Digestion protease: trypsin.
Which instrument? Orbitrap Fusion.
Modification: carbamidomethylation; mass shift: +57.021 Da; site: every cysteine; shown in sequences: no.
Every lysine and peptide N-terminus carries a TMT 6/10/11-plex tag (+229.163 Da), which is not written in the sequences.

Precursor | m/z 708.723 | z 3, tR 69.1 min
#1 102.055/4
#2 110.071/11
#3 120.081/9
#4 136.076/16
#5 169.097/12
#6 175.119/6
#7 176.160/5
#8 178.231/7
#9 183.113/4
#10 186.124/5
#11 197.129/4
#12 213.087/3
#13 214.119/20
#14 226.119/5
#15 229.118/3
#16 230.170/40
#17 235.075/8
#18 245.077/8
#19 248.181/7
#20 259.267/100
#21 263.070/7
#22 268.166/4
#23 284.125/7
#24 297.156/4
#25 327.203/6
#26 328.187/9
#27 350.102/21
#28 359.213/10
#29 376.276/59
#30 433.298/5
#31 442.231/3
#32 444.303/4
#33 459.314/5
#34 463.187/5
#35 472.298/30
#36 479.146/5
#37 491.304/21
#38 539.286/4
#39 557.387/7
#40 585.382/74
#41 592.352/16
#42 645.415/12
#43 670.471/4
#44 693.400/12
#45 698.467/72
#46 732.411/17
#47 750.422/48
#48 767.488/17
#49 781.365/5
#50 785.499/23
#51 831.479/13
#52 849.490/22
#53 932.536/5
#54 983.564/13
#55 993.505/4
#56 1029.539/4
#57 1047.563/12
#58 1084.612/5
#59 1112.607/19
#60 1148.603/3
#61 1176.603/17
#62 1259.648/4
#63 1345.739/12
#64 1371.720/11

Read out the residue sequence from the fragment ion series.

The precursor sits at m/z 708.723 with charge 3+, so the neutral mass is 2123.147 Da.

For the y series, read from the C-terminus and start from water plus a proton (19.018):
y1 376.276: +357.258 = K(+229.16)
y2 491.304: +115.028 = D
y3 592.352: +101.048 = T
y4 693.400: +101.048 = T
y5 750.422: +57.022 = G
y6 849.490: +99.068 = V
Spacing between the final y ion and MH+: 1274.66 = a stretch of undetermined residues

Series: b; read from: N-terminus; start: a proton (1.007):
b1 359.213: +358.206 = E with the terminal +229.16
b2 472.298: +113.085 = L/I
b3 585.382: +113.084 = L/I
b4 698.467: +113.085 = L/I
b5 785.499: +87.032 = S
b6 932.536: +147.037 = M(+15.99)
b7 1047.563: +115.027 = D
b8 1176.603: +129.040 = E

From b 1176.603, y 849.490 and the neutral mass: 99.07 = V

Spectrum assigned to ELIISM[+15.9949]DEVVGTTDK (calc. 2123.144 Da). The mass differences alone cannot distinguish L from I.

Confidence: 99%
Ion assignments:
y1	376.276
y2	491.304
y3	592.352
y4	693.400
y5	750.422
y6	849.490
b1	359.213
b2	472.298
b3	585.382
b4	698.467
b5	785.499
b6	932.536
b7	1047.563
b8	1176.603
y5-H2O	732.411
y6-H2O	831.479
b5-H2O	767.488
b7-CH4SO	983.564
b8-CH4SO	1112.607
a2	444.303
a3	557.387
a4	670.471
a8	1148.603
int(EV)	229.118
int(SM[+15.9949])	235.075
int(DE)	245.077
int(M[+15.9949]D)	263.070
int(EVV)	328.187
int(SM[+15.9949]D)	350.102
int(ISM[+15.9949]D)	463.187
int(SM[+15.9949]DE)	479.146
E immonium	102.055
whole tag	230.170